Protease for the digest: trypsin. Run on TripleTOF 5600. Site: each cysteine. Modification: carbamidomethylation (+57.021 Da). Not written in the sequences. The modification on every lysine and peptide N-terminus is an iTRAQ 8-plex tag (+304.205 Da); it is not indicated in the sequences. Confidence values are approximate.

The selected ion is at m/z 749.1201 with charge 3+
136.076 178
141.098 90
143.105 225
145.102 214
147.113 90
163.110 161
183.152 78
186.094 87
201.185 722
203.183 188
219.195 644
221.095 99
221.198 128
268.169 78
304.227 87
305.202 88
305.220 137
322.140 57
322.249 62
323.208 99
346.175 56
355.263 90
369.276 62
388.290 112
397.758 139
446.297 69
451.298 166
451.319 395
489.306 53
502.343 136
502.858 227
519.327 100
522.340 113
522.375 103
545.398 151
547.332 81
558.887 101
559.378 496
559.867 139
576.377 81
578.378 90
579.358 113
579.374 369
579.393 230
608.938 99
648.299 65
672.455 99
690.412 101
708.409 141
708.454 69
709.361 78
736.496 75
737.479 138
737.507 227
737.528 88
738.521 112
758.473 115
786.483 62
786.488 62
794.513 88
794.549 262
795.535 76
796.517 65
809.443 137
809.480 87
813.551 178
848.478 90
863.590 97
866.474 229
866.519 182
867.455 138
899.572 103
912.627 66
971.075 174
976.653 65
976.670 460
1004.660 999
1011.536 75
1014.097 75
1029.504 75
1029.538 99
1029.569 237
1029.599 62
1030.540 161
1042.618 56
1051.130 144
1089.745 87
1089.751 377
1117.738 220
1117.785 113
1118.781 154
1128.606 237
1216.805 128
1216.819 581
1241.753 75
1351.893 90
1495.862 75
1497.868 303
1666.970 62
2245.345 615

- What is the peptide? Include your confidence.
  {"KGPLIVYGTEGAK": 0.99}

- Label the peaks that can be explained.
  m/z 136.076: immonium Y
m/z 322.140: internal YGT
m/z 446.297: b3++
m/z 451.319: y1
m/z 489.306: internal LIVY
m/z 559.378: b5++
m/z 579.374: y3
m/z 690.412: y4-H2O
m/z 708.409: y4
m/z 737.507: b1
m/z 794.549: b2
m/z 809.480: y5
m/z 848.478: y6-H2O
m/z 863.590: a3
m/z 866.474: y6
m/z 976.670: a4
m/z 1004.660: b4
m/z 1011.536: y7-H2O
m/z 1029.538: y7
m/z 1089.751: a5
m/z 1117.738: b5
m/z 1128.606: y8
m/z 1216.819: b6
m/z 1666.970: b10
m/z 2245.345: parent